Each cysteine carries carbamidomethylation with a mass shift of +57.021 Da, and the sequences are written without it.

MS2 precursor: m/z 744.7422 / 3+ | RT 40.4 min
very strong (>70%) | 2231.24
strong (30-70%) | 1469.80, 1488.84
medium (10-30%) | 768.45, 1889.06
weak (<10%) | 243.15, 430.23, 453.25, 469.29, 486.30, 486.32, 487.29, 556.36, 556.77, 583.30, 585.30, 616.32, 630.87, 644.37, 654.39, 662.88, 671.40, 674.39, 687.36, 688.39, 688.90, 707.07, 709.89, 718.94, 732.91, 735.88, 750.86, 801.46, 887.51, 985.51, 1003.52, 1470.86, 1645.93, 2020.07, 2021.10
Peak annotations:
y(5) 556.36
y(6) 671.40
y(7) 768.45
y(8)++ 453.25
y(16) 1645.93
y(17)++ 887.51
y(18) 1889.06
y(19) 2020.07
b(14)++ 732.91
Possible identities:
1) LVMDKGTLDAIGLHPDGPVKR	90%
Formula: C98H166N28O29S
Explained intensity: 21%
Cleavages seen: 8 of 20
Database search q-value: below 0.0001
Measured neutral mass: 2231.205 Da
Order taken from the database: L1-V2, G6-L13, G17-R21

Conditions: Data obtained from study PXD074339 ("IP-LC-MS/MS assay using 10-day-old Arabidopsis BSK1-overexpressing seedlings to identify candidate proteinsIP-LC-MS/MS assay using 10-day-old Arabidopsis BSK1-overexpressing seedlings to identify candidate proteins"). Sampled organism(s): Arabidopsis thaliana. Sample conditions: material: seedlings; time: 10 days; extract: anti-GFP immunoprecipitation. enzyme=trypsin. Tandem mass spectra were obtained on timsTOF Pro by means of CID fragmentation.